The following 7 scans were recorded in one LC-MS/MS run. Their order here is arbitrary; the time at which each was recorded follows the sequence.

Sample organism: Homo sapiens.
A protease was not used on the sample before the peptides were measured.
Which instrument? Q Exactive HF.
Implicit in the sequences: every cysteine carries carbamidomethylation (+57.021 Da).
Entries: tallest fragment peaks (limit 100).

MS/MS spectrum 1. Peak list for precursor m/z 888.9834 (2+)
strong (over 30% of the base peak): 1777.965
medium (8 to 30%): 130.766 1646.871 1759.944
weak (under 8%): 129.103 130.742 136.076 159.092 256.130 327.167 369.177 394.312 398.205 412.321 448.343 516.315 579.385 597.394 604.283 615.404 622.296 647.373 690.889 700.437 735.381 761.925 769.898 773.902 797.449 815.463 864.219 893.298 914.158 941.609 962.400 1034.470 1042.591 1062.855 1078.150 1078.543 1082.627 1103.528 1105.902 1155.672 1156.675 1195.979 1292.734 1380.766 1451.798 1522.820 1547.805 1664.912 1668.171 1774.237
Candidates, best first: {"[Acetyl]-AAAAASHLNLDALREVL": "confident"}
Peak labels:
ion	m/z
y4	516.315
y6	700.437
y7	815.463
y9	1042.591
y10	1155.672
y11	1292.734
b3	256.130
b4	327.167
b5	398.205
b7	622.296
b8	735.381
b15^2	773.902
y7-18	797.449
b7-18	604.283
y10 M+1	1156.675
Elution time: 92.4 minutes

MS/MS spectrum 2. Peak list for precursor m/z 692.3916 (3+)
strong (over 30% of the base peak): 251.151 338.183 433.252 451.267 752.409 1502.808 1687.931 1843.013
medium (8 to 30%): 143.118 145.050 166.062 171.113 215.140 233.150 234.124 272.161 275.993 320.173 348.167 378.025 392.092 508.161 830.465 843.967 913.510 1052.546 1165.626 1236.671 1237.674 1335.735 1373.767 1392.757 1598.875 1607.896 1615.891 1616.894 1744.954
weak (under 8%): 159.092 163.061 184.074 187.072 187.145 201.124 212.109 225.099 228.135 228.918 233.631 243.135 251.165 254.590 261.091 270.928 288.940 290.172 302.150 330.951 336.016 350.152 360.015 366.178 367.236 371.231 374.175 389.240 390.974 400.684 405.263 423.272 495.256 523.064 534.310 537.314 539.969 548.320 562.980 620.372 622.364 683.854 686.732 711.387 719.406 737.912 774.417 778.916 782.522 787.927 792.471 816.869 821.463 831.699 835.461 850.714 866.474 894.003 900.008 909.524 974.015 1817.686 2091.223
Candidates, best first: {"IHSLPPEGKLGIMELAVGLT": "confident"}
Peak labels:
ion	m/z
y2	233.150
y3	290.172
y4	389.240
b2	251.151
b3	338.183
b4	451.267
b5	548.320
b7	774.417
b13	1373.767
b14	1502.808
b15	1615.891
b16^2	843.967
b18	1843.013
y2-18	215.140
y3-18	272.161
y4-18	371.231
b3-18	320.173
b4-18	433.252
b15-17	1598.875
b16-17^2	835.461
a4	423.272
internal LG-28	143.118
internal LG	171.113
internal EG	187.072
internal SL	201.124
internal HS	225.099
internal AVG	228.135
internal EL	243.135
internal ME	261.091
internal IME	374.175
b15 M+1	1616.894
Elution time: 90.8 minutes

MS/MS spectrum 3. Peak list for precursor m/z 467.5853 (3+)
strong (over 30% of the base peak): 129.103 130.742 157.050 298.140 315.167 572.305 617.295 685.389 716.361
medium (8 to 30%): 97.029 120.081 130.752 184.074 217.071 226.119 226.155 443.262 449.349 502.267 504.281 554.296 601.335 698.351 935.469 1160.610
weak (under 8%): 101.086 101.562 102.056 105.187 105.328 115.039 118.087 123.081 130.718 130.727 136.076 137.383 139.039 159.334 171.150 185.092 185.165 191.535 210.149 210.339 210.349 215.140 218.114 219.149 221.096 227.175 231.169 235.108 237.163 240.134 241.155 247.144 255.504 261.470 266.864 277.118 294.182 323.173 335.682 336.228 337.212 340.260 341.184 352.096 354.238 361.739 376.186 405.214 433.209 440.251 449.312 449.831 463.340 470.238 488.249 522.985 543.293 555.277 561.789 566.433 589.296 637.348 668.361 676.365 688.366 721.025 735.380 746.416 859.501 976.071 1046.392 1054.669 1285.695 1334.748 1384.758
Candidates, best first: {"DPKFEVIEKPQA": "confident"}
Peak labels:
ion	m/z
y2	218.114
y3	315.167
y4	443.262
y5	572.305
y6	685.389
b3	341.184
b4	488.249
b5	617.295
b6	716.361
y3-17	298.140
y5-18	554.296
y5-17	555.277
y6-17	668.361
b3-18	323.173
b4-18	470.238
b6-18	698.351
a2	185.092
a5	589.296
a6	688.366
internal PQ	226.119
internal PK	226.155
internal FE	277.118
internal FEV	376.186
internal KFE	405.214
internal PKFE	502.267
internal KFEV	504.281
internal PKFEV	601.335
imm E	102.056
imm F	120.081
Elution time: 49.5 minutes

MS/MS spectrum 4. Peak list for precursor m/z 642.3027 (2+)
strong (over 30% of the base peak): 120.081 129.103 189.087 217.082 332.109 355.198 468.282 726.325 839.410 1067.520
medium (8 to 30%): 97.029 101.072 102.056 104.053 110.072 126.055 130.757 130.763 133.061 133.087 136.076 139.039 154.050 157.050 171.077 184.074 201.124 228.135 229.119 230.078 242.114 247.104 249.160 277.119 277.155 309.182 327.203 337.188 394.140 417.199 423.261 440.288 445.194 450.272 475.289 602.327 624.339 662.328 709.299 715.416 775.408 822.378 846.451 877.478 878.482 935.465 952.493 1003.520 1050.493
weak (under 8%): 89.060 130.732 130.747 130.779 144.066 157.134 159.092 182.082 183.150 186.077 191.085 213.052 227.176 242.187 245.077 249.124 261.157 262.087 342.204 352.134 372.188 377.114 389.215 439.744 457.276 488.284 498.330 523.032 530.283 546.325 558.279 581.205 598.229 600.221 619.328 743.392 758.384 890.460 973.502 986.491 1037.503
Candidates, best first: {"SEDILKGFM[Oxidation]NN": "confident"}
Peak labels:
ion	m/z
y1	133.061
y2	247.104
y3	394.140
y5	598.229
y6	726.325
y7	839.410
y8	952.493
y9	1067.520
b2	217.082
b3	332.109
b4	445.194
b5	558.279
b7	743.392
b8	890.460
b9	1037.503
y2-17	230.078
y3-17	377.114
y5-17	581.205
y6-64	662.328
y6-17	709.299
y7-64	775.408
y7-17	822.378
y8-17	935.465
y9-64	1003.520
y9-17	1050.493
b9-64	973.502
a2	189.087
a4	417.199
a5	530.283
internal DI-28	201.124
internal IL	227.176
internal DI	229.119
internal LK	242.187
internal ED	245.077
internal M[Oxidation]N	262.087
internal DIL	342.204
internal GFM[Oxidation]	352.134
imm E	102.056
imm M	104.053
imm F	120.081
Elution time: 61.3 minutes

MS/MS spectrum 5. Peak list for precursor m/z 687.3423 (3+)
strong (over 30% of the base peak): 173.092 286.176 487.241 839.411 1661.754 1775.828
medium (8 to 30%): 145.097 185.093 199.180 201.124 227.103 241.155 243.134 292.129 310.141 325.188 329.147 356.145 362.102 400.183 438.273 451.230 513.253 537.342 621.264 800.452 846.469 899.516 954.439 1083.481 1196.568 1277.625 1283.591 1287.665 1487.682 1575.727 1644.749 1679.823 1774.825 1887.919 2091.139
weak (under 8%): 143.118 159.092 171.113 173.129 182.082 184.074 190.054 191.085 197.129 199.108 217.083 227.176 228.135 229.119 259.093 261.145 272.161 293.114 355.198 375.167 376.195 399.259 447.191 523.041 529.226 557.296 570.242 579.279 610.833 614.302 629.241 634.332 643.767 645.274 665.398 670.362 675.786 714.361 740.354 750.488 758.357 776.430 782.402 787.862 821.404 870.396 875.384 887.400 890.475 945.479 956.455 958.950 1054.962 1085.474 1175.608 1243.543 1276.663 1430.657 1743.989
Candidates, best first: {"TALLSSGFSLEDPQTHSNR": "confident"}
Peak labels:
ion	m/z
y3	376.195
y4	513.253
y5	614.302
y7	839.411
y8	954.439
y9	1083.481
y10	1196.568
y11	1283.591
y12	1430.657
y13	1487.682
y14^2	787.862
y15	1661.754
y16	1774.825
y17	1887.919
b2	173.092
b3	286.176
b4	399.259
y7-18	821.404
a2	145.097
internal SGF	292.129
y16 M+1	1775.828
Elution time: 66.5 minutes

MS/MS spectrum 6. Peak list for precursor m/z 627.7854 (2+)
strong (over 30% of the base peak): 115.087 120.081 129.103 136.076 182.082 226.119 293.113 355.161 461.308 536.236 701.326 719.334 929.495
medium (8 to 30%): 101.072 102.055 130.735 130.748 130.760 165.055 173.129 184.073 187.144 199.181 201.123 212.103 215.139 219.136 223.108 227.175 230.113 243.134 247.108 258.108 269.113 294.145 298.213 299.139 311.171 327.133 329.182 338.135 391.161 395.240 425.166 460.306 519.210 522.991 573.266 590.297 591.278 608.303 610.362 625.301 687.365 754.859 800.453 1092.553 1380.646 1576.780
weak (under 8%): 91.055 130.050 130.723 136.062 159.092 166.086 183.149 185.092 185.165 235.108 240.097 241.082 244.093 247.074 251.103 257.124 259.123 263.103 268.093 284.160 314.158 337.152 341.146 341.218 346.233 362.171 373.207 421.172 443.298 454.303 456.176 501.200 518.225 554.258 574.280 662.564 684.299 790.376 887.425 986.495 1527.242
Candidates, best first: {"QTVFDQPQEY": "confident"}
Peak labels:
ion	m/z
y1	182.082
y4	536.236
b2	230.113
b3	329.182
b5	591.278
b6	719.334
y2-18	293.113
y3-18	421.172
y4-18	518.225
y4-17	519.210
b2-18	212.103
b3-18	311.171
b5-18	573.266
b6-18	701.326
a1	101.072
internal PQE-18	337.152
internal DQP	341.146
internal PQE	355.161
internal VFD	362.171
internal FDQ	391.161
imm E	102.055
imm F	120.081
imm Y	136.076
Elution time: 54.1 minutes

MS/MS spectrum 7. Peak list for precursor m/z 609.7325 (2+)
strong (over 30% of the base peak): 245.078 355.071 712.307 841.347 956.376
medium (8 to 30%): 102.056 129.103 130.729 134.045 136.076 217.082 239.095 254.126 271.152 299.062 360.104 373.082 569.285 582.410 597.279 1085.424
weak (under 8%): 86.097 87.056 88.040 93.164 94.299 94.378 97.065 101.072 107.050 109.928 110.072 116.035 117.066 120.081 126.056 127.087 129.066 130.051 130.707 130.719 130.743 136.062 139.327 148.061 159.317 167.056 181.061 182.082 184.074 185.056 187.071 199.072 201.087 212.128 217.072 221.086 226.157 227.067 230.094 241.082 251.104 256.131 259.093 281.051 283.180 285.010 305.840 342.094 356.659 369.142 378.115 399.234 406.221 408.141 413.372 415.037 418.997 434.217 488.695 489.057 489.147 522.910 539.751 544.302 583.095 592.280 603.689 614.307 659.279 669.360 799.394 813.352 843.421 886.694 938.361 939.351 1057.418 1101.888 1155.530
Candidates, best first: {"NRYYDEDED": "confident"}
Peak labels:
ion	m/z
y1	134.045
y3	378.115
b2	271.152
b3	434.217
b4	597.279
b5	712.307
b5^2	356.659
b6	841.347
b7	956.376
b8	1085.424
y1-18	116.035
y2-18	245.078
y3-18	360.104
y4-18	489.147
b2-17	254.126
b7-18	938.361
b7-17	939.351
a1	87.056
a3	406.221
a4	569.285
a6	813.352
a8	1057.418
internal YDE	408.141
imm D	88.040
imm E	102.056
imm Y	136.076
Elution time: 27.1 minutes